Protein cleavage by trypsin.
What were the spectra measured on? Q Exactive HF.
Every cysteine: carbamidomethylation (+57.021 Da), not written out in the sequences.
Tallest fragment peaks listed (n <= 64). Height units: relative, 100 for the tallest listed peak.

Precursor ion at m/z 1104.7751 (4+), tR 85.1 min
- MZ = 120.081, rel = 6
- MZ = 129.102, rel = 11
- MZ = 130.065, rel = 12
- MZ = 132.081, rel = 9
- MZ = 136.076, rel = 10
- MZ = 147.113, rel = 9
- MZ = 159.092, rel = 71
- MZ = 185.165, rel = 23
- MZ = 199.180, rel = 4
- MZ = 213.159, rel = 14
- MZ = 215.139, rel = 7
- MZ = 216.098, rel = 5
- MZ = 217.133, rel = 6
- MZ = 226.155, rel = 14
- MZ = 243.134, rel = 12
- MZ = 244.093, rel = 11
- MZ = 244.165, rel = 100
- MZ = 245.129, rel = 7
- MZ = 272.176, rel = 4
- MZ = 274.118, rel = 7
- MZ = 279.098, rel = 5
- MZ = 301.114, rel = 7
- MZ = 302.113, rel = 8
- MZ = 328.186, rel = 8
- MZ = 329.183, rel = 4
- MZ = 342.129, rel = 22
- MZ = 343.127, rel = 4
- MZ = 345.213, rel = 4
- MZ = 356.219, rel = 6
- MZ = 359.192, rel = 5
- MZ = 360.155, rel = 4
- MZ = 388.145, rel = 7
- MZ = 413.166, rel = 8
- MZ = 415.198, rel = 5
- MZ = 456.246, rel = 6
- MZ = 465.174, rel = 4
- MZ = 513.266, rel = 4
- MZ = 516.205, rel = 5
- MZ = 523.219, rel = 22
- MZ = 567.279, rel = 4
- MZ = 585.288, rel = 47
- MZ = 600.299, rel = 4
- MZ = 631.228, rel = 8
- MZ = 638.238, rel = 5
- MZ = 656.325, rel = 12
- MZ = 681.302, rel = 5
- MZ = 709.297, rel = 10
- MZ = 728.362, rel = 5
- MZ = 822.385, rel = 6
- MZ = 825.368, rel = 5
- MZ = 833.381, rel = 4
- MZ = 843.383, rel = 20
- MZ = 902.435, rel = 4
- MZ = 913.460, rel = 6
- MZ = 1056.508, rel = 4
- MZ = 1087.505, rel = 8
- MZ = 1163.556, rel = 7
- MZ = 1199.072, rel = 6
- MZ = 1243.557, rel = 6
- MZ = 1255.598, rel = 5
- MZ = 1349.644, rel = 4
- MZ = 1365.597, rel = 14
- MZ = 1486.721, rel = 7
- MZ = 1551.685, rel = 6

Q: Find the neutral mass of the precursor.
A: Applying (m/z − 1.00728) × 4 yields 4415.071 Da.

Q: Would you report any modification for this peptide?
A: No modification to report.

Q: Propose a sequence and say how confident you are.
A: VIDQGSQDPFYDWIIELSQATDTAHVHSVSYGSLAPEDPK, 0.99

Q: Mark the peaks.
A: [(147.113, "y1"), (244.165, "y2"), (359.192, "y3"), (585.288, "y5"), (656.325, "y6"), (913.460, "y9"), (1163.556, "y11"), (1486.721, "y14"), (1199.072, "y23^2"), (213.159, "b2"), (328.186, "b3"), (456.246, "b4"), (513.266, "b5"), (600.299, "b6"), (728.362, "b7"), (843.383, "b8"), (1087.505, "b10"), (1365.597, "b12"), (1551.685, "b13"), (129.102, "y1-H2O"), (226.155, "y2-H2O"), (567.279, "y5-H2O"), (825.368, "b8-H2O"), (185.165, "a2"), (215.139, "IE-CO internal"), (216.098, "SQ internal"), (217.133, "PF-CO internal"), (243.134, "IE internal"), (244.093, "DQ internal"), (245.129, "PF internal"), (274.118, "DW-CO internal"), (279.098, "YD internal"), (301.114, "DQG internal"), (302.113, "DW internal"), (329.183, "LSQ internal"), (342.129, "PED internal"), (356.219, "IIE internal"), (360.155, "DPF internal"), (388.145, "DQGS internal"), (413.166, "APED internal"), (415.198, "DWI internal"), (465.174, "YDW internal"), (523.219, "DPFY internal"), (709.297, "PFYDW internal"), (822.385, "PFYDWI internal"), (120.081, "F immonium"), (136.076, "Y immonium"), (159.092, "W immonium")]

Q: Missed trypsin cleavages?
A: The peptide contains none.

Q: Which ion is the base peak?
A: mz=244.165; ion=y2; description=the last 2 residues (PK), charge 1+

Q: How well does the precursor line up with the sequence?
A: Calculation gives m/z 1104.7790, hence an error of -3.6 ppm.

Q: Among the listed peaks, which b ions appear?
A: b2, b3, b4, b5, b6, b7, b8, b10, b12 and b13.